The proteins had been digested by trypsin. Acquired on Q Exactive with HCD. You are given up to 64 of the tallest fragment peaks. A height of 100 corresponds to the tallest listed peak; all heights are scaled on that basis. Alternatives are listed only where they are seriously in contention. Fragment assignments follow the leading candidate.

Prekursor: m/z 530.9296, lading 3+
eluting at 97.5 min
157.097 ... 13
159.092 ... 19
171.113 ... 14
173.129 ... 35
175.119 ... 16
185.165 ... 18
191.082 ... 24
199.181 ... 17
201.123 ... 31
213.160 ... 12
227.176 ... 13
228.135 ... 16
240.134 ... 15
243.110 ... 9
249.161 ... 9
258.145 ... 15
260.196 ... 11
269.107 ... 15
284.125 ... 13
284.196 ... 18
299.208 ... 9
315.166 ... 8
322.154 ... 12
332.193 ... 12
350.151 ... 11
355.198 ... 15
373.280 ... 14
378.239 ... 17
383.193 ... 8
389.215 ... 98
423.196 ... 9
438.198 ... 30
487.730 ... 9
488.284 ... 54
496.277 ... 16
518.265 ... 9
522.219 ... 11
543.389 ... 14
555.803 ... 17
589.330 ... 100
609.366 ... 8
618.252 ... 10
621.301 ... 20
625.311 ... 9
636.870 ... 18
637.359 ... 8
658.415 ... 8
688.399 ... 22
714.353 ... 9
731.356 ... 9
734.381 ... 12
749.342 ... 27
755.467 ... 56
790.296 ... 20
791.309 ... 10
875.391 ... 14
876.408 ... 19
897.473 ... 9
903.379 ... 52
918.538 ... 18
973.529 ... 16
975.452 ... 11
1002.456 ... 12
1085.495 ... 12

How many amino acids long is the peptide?
The peptide has 14 residues.

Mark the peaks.
589.330 y6, 389.215 y4, 488.284 y5, 903.379 b7, 173.129 internal VT-CO, 201.123 internal VT, 688.399 y7, 621.301 b11-H2O(2+), 790.296 b6, 159.092 immonium W, 185.165 internal LV-CO, 555.803 y11(2+), 973.529 y10, 269.107 internal MH, 258.145 y2-NH3, 171.113 internal GL, 875.391 a7, 157.097 internal VG, 213.160 internal LV, 322.154 a2, 332.193 y3, 1085.495 b9-H2O, 1002.456 b8, 350.151 b2, 618.252 b4, 423.196 internal HN(+0.98)GL, 243.110 internal GGQ, 714.353 y13(2+), 315.166 y3-NH3

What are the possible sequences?
YWMHN(+0.98)GLVTVGGQK (secure, 98%)